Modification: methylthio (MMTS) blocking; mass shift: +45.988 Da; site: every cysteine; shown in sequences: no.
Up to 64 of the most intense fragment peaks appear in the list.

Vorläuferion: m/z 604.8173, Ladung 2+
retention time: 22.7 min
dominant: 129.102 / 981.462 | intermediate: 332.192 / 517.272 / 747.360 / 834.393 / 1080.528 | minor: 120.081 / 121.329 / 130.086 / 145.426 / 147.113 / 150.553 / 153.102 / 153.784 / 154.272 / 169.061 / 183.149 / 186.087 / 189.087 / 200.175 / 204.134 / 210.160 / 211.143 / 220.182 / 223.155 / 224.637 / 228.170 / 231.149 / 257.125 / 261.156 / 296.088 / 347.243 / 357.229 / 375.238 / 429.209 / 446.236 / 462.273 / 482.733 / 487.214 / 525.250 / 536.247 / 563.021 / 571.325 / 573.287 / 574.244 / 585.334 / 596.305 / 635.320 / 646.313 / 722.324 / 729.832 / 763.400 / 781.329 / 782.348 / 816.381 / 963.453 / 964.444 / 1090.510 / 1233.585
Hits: {"KVFSTEANAGGK": 0.99}
Modified residues: none | Error: +0.3 ppm | Explained intensity: 82% | Bonds covered: 11 of 11 | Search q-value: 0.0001 | Order taken from the database: none
Peak annotations: 120.081 -> Imm-F, 129.102 -> y_1-H2O, 130.086 -> y_1-NH3, 147.113 -> y_1, 186.087 -> AN internal, 189.087 -> ST internal, 200.175 -> a_2, 204.134 -> y_2, 210.160 -> b_2-H2O, 211.143 -> b_2-NH3, 228.170 -> b_2, 257.125 -> ANA internal, 261.156 -> y_3, 332.192 -> y_4, 347.243 -> a_3, 357.229 -> b_3-H2O, 375.238 -> b_3, 429.209 -> y_5-NH3, 446.236 -> y_5, 462.273 -> b_4, 517.272 -> y_6, 596.305 -> p-NH3²⁺, 646.313 -> y_7, 747.360 -> y_8, 763.400 -> b_7, 816.381 -> y_9-H2O, 834.393 -> y_9, 963.453 -> y_10-H2O, 964.444 -> y_10-NH3, 981.462 -> y_10, 1080.528 -> y_11

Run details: organism=Marchantia polymorpha. enzyme=trypsin. Setup: Orbitrap Exploris 480, HCD.